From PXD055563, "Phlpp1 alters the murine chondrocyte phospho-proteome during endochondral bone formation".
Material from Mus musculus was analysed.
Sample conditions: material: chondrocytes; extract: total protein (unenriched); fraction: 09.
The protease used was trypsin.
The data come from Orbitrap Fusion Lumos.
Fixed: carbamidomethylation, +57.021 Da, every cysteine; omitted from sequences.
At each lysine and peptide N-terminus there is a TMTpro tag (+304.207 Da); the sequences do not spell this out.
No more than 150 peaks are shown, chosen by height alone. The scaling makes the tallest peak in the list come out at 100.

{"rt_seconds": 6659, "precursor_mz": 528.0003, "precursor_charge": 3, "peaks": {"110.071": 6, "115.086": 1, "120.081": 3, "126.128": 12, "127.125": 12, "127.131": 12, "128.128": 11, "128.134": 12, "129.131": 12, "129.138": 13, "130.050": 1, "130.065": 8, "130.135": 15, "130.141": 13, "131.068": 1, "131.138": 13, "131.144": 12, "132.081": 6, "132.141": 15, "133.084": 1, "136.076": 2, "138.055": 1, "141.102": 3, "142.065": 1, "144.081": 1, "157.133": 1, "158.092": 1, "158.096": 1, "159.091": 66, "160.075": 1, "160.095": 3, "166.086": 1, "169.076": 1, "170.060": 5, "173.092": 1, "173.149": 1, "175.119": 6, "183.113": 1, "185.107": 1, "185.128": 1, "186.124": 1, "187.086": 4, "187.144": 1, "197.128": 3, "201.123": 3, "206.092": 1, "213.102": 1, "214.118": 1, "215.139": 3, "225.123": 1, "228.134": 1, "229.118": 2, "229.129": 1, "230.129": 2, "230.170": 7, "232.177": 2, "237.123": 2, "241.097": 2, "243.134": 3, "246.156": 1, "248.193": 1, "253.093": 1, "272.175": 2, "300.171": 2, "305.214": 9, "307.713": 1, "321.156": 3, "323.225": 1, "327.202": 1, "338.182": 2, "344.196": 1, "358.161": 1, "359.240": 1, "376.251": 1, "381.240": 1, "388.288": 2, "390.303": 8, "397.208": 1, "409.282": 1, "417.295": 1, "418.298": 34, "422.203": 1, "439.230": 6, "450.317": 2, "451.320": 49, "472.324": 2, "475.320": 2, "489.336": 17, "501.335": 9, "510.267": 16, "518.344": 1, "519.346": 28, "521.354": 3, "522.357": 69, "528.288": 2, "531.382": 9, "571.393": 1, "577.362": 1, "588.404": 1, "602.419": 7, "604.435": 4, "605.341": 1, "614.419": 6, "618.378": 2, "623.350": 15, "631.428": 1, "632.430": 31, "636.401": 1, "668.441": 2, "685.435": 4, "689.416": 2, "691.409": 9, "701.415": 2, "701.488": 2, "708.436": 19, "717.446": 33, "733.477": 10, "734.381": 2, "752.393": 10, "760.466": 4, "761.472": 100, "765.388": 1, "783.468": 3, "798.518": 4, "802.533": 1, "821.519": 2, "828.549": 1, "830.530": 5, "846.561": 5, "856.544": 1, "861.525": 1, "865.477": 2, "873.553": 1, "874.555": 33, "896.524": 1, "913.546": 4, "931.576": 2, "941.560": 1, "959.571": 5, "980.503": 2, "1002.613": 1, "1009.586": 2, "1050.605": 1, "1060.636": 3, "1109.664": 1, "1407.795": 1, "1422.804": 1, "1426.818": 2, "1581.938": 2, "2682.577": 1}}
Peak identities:
reporter 126.128
reporter 127.125
reporter 127.131
reporter 128.128
reporter 128.134
reporter 129.131
reporter 129.138
reporter 130.135
reporter 130.141
reporter 131.138
reporter 131.144
reporter 132.141
immonium W 159.091
immonium W+i 160.095
int. TL-CO 187.144
int. TL-H2O 197.128
int. TL 215.139
int. LE-H2O 225.123
int. LE 243.134
int. LW-CO 272.175
int. LW 300.171
intact tag 305.214
a1 390.303
b1 418.298
y1 451.320
b2-H2O 501.335
b2 519.346
y2 522.357
a3 604.435
b3-H2O 614.419
b3 632.430
y3-NH3 691.409
y3 708.436
a4 733.477
b4 761.472
y4 821.519
a5 846.561
b5-H2O 856.544
b5 874.555
b6 1060.636
Potential peptides:
- LTLELWAK	99%
Modifications: only the fixed ones
Formula: C63[13C]14H126N12[15N]4O18
Calculated monoisotopic mass: 1580.9787 Da
Error: +0.2 ppm
Intensity explained: 70%
Bonds covered: 7 of 7
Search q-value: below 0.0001
Species: Mus musculus
Another precursor seems to contribute: LALDIEIATYR (3+, m/z 527.98): y1 175.119, y2 338.182, y3 439.230, b2 489.336, y4 510.267, b3 602.419, y5 623.350, b4 717.446, y6 752.393, b5 830.530, y7 865.477, b6 959.571, y8 980.503, b10 1407.795